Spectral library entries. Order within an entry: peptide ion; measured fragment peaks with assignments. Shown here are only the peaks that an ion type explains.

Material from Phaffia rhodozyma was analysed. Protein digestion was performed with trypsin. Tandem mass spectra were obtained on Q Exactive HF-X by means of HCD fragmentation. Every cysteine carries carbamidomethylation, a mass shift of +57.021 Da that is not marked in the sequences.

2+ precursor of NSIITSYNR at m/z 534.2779
136.076:2% imm Y
173.128:6% internal-SI-CO
174.087:20% a2+
175.119:8% y1+
184.072:9% b2-H2O+
199.180:6% internal-II-CO
201.123:3% internal-SI
202.082:31% b2+
215.139:2% internal-IT
227.175:3% internal-II
272.135:5% y2-NH3+
287.171:5% a3+
289.161:2% y2+
297.156:29% b3-H2O+
298.139:7% b3-NH3+
315.166:40% b3+
435.198:2% y3-NH3+
452.225:6% y3+
522.228:2% y4-NH3+
539.257:20% y4+
622.294:2% y5-H2O+
623.278:3% y5-NH3+
640.305:82% y5+
735.377:4% y6-H2O+
736.363:4% y6-NH3+
753.388:100% y6+
866.472:26% y7+
953.503:3% y8+
How sure: 99%